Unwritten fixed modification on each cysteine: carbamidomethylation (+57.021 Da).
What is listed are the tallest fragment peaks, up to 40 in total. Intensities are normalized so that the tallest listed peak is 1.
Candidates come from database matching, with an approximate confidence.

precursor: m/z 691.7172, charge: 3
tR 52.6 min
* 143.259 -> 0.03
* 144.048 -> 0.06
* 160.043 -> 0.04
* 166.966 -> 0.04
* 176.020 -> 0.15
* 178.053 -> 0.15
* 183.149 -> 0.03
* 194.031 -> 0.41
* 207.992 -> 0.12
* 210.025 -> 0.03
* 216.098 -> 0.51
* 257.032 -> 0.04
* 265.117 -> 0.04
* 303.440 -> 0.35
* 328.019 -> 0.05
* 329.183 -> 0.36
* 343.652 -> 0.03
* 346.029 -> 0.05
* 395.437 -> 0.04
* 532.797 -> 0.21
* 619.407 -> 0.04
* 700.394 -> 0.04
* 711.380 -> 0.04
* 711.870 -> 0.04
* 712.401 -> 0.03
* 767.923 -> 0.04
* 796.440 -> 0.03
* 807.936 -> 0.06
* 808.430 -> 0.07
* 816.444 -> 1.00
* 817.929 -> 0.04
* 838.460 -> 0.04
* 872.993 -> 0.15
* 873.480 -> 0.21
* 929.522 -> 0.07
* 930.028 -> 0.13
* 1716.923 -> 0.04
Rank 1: TNIIPIIEDARHPHKYR
Assignment confidence: 90%
Close rivals: none close
Bond coverage: 7 of 16
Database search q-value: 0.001
Protein match: rRNA 2'-O-methyltransferase fibrillarin (Dvir\GJ21690, B4LL69)
Protein's organism: Drosophila virilis
Peak identities: b2 = 216.10; b3 = 329.18; y8^2 = 532.80; y5 = 700.39; y11^2 = 711.38; y12^2 = 767.92; y13-NH3^2 = 807.94; y13-NH3^2 M+1 = 808.43; y13^2 = 816.44; y14^2 = 872.99; y15^2 = 929.52; y15^2 M+1 = 930.03

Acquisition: Source organism: Drosophila virilis. Sample conditions: treatment: FLAG-only control pull-down; extract: anti-FLAG affinity purification, on-bead tryptic digest. The peptides result from digestion with trypsin. How were the spectra acquired? On Q Exactive HF, using HCD.